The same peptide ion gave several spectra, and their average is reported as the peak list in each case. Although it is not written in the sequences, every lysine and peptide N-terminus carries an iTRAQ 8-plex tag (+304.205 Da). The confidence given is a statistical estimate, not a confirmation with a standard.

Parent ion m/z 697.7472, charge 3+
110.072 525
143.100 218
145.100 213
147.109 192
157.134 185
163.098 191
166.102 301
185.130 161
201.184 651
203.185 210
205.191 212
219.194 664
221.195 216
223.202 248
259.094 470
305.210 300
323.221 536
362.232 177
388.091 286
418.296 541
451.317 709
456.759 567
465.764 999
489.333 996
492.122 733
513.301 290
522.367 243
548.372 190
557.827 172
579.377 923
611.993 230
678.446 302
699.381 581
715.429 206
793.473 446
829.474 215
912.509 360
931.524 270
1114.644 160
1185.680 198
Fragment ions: whole tag at 305.210, b(1) at 418.296, y(1) at 451.317, b(2) at 489.333, y(3) at 579.377, y(4) at 678.446, b(4) at 715.429, y(5) at 793.473, b(5) at 829.474, b(6)-H2O at 912.509, b(8) at 1114.644, b(9) at 1185.680
Peptide call: LAPENTLAAIDVGAK
Probability correct: 0.99
PTMs: only the fixed ones
Chemical formula: C79[13C]14H159N23[15N]2O28
Theoretical neutral mass: 2090.2197 Da
Share of listed intensity explained: 35%
Bond coverage: 10 of 14
Residues whose order the peaks leave open: P3-E4, T6-A8, G13-A14

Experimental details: The sample was sourced from Escherichia coli. Which fragmentation method? HCD.